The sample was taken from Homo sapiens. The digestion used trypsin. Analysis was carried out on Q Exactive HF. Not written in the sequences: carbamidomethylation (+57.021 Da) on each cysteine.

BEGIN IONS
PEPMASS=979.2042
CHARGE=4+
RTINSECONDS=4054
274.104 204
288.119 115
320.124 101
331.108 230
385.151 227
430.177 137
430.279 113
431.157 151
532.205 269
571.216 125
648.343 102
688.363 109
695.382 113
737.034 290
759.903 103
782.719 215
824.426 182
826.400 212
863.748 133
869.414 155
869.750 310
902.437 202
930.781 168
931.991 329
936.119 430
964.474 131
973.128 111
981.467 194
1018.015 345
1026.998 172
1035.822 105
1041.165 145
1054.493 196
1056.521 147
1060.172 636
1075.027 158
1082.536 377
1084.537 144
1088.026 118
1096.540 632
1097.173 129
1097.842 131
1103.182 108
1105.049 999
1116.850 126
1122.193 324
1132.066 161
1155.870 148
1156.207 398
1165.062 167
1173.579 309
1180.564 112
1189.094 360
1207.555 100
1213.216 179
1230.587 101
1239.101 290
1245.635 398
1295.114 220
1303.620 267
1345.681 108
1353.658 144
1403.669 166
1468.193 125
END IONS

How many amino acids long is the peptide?
Number of residues: 33.

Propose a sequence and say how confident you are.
{"EFGDTGEGWETVEMHPAYTEEELRRFEEELAAR": 0.99}

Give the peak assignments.
internal GDT (274.104) | internal TGE (288.119) | internal FGD (320.124) | y4 (430.279) | b4-H2O (431.157) | b5-H2O (532.205) | y6 (688.363) | y11 2+ (695.382) | y18 3+ (737.034) | y12 2+ (759.903) | y19 3+ (782.719) | y13 2+ (824.426) | y20 3+ (826.400) | y21 3+ (869.414) | y21 3+ 13C (869.750) | y22 3+ (902.437) | y23 3+ (936.119) | y8 (964.474) | y25 3+ (1041.165) | y17 2+ (1056.521) | y26 3+ (1060.172) | y18-NH3 2+ (1096.540) | y27 3+ (1103.182) | y18 2+ (1105.049) | y28 3+ (1122.193) | y29 3+ (1155.870) | y29 3+ 13C (1156.207) | y19-NH3 2+ (1165.062) | y19 2+ (1173.579) | y31 3+ (1213.216) | y20-NH3 2+ (1230.587) | y20 2+ (1239.101) | y21-NH3 2+ (1295.114) | y21 2+ (1303.620) | y23 2+ (1403.669) | y24 2+ (1468.193)

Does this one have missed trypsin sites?
It contains 2, located after R24 and R25.